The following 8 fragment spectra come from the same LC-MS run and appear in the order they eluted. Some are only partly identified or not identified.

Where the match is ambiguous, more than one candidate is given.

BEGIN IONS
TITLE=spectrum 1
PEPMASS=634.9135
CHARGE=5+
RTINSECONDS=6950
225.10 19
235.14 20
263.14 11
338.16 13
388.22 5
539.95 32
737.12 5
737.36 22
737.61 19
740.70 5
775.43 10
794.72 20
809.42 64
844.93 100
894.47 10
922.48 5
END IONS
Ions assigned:
775.43	y6
388.22	y6++
794.72	y20+++
225.10	b2 +SH
338.16	b6++
Shortlist:
1. SHLAEHLYDGETERDSNVLEVHVNHLR via the M+1 peak - toss-up, 55%

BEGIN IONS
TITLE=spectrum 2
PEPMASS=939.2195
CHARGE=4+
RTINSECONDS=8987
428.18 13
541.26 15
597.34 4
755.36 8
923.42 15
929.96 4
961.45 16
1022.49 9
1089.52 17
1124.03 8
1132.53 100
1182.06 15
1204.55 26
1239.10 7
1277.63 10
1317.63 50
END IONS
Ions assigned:
923.42	y9
1022.49	y10 +V
1132.53	y21++
755.36	y21+++
1182.06	y22++ +V
597.34	b6
1277.63	b12
428.18	int PNSE
Shortlist:
1. IQAQGVSSYTLEIVPNSEVKDQNMVVGTC(cam)DGGTKK via the M+1 peak - toss-up, 60%

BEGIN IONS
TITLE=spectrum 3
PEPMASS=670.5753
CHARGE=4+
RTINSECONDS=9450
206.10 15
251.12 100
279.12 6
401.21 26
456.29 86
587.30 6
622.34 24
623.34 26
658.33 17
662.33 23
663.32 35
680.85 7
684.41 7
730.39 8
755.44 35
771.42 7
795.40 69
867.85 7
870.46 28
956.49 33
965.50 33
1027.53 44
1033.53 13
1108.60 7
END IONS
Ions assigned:
456.29	y4
684.41	y6 +EV
755.44	y7 +A
870.46	y8 +D
1033.53	y9 +Y
279.12	b2 +MF
251.12	a2
Shortlist:
1. MFESAEIGHSIDKEAYDAEVPALR via the M+1 peak - very likely, 90%

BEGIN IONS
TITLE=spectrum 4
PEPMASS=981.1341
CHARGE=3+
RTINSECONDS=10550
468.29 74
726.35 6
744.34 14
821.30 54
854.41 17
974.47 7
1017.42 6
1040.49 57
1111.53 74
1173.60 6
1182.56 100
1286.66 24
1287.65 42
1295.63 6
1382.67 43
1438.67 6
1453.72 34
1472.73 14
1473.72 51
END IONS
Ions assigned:
726.35	y6
854.41	y7 +Q
1040.49	y8 +W
1111.53	y9 +A
1182.56	y10 +A
1295.63	y11 +I
1382.67	y12 +S
1453.72	y13 +A
821.30	b7
1017.42	b9 +PV
744.34	b13++
Shortlist:
1. TYHGC(cam)AMPVQTQLASIAAWQDEAHVR via the M+1 peak - very likely, 90%

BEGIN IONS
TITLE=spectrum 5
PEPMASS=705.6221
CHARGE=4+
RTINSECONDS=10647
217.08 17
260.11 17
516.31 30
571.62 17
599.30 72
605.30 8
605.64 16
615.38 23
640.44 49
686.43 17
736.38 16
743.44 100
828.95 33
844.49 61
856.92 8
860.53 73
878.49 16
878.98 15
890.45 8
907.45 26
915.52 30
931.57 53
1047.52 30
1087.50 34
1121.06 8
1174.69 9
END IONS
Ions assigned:
516.31	y4
615.38	y5 +V
686.43	y6 +A
743.44	y7 +G
844.49	y8 +T
915.52	y9 +A
736.38	b12++
856.92	b15-H2O++
907.45	b16-H2O++
Shortlist:
1. HAWLLEHERDLATASTAATGAVELVR via the M+2 peak - very likely, 90%

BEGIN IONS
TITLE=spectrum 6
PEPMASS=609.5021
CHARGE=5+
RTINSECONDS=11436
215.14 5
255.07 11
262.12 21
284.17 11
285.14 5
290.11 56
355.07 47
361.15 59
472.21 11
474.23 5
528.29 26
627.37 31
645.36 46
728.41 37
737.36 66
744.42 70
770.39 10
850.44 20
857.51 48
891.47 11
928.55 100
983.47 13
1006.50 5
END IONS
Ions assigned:
284.17	y2 +HK
528.29	y4 +LM
627.37	y5 +V
728.41	y6 +T
891.47	y7 +Y
1006.50	y8 +D
472.21	b4
285.14	b5++ +P
737.36	b7 +PA
850.44	b8 +L
983.47	b18++
Shortlist:
1. DAERPPALEDEATRLEATADYTVLMHK via the M+1 peak - very likely, 90%

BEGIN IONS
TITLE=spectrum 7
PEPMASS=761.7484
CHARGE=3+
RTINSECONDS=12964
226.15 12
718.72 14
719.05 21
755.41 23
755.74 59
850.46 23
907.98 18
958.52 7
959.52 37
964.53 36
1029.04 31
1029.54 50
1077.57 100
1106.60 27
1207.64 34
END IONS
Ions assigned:
850.46	y15++
907.98	y16++ +D
964.53	y17++ +L
1029.04	y18++ +E
1077.57	y19++ +P
718.72	y19+++
226.15	b2 +KP
755.41	prec-H2O+++
755.74	prec-NH3+++
719.05	y19+++ 13C
1029.54	y18++ 13C
Shortlist:
1. KPELDAMLVAQSVAQQLERR via the M+1 peak - very likely, 90%

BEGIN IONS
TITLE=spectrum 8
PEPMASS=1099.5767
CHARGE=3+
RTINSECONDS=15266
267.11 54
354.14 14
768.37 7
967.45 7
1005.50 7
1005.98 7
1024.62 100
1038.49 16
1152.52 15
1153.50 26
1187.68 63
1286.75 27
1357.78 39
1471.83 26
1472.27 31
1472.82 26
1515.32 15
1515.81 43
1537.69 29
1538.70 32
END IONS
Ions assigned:
1024.62	y10
1187.68	y11 +Y
1286.75	y12 +V
1357.78	y13 +A
1515.32	y29++
267.11	b2 +HE
354.14	b3 +S
768.37	b7
967.45	b9 +AQ
1038.49	b10 +A
1005.50	b19++
1152.52	b11-NH3
1515.81	y29++ 13C
Shortlist:
1. HESPAFVAQAMADNLDKLAVYPSTLGLPALR via the M+1 peak - toss-up, 40%
2. HESPAFVAQAMADNLDKLAVYPSTIGLPALR via the M+1 peak - toss-up, 40%
3. HESPAFVAQAMADN(deam)LDKLAVYPSTLGLPALR - long shot, 5%

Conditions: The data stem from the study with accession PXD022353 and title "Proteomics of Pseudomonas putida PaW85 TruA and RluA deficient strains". The sample was obtained from Pseudomonas putida KT2440. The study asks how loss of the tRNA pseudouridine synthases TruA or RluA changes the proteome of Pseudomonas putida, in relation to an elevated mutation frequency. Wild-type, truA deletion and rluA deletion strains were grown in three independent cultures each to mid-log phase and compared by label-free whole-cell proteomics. enzyme=trypsin. Acquisition instrument: LTQ Orbitrap XL.